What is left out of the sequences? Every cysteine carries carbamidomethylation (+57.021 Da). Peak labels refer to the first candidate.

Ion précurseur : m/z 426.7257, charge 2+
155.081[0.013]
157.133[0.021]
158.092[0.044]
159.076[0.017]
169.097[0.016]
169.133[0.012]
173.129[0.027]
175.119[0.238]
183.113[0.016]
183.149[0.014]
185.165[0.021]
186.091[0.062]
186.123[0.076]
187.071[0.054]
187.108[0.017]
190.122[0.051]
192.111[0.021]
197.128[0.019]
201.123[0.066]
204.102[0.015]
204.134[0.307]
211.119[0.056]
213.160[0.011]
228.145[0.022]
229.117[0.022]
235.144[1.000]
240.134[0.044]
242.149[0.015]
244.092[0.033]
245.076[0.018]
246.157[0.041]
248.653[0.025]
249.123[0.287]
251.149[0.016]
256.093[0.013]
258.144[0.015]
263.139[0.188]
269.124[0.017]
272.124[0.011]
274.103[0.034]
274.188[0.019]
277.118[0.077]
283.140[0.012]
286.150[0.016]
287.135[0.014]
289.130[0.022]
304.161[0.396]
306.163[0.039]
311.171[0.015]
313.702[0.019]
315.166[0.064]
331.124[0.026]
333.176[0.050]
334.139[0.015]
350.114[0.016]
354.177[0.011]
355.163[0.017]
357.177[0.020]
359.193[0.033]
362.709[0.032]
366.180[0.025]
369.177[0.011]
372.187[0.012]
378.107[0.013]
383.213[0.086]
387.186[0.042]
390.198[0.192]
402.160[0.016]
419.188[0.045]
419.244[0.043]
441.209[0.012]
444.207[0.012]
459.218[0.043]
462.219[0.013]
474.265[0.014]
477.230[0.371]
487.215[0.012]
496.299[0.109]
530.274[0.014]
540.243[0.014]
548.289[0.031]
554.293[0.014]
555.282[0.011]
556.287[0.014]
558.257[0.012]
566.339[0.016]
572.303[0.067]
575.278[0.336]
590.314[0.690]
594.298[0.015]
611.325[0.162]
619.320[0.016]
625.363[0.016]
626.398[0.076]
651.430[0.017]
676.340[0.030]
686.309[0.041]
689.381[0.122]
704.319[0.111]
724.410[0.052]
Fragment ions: 204.134 [y2 +GK] | 333.176 [y3 +E] | 390.198 [y4 +G] | 477.230 [y5 +S] | 590.314 [y6 +L] | 689.381 [y7 +V] | 263.139 [b2 +YV] | 186.123 [y2-H2O] | 187.108 [y2-NH3] | 315.166 [y3-H2O] | 372.187 [y4-H2O] | 459.218 [y5-H2O] | 572.303 [y6-H2O] | 235.144 [a2] | 159.076 [int. GE-CO] | 173.129 [int. LS-CO] | 183.113 [int. LS-H2O] | 185.165 [int. VL-CO] | 187.071 [int. GE] | 201.123 [int. LS] | 213.160 [int. VL] | 240.134 [int. LSG-H2O] | 244.092 [int. GEG] | 256.093 [int. SGE-H2O] | 258.144 [int. LSG] | 274.103 [int. SGE] | 331.124 [int. SGEG] | 387.186 [int. LSGE]
ID: YVLSGEGK
Certainty: confident
Calculated mass: 851.4389 Da; Precursor error: -2.4 ppm; Matched intensity: 53%; Bonds covered: 6 of 7; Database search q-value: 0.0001; Source protein: Enolase (eno, Q5LQL4); Location: 254-261; Observed mass: 851.437 Da; Order not shown by the fragments: G7-K8
Further peaks fit a co-eluting peptide: VKGDQAGAEIMR, 3+, precursor 425.56. Ions: 175.119 [y1] | 419.244 [y3] | 548.289 [y4] | 619.320 [y5] | 676.340 [y6]

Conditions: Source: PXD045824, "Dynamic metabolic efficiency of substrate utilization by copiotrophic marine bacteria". The study covers Alteromonas macleodii and Ruegeria pomeroyi DSS-3. Experimental condition: strain: DSS-3; material: cells; medium: acetate. The protein sample was treated with trypsin for digestion. Instrument of acquisition: Orbitrap Fusion.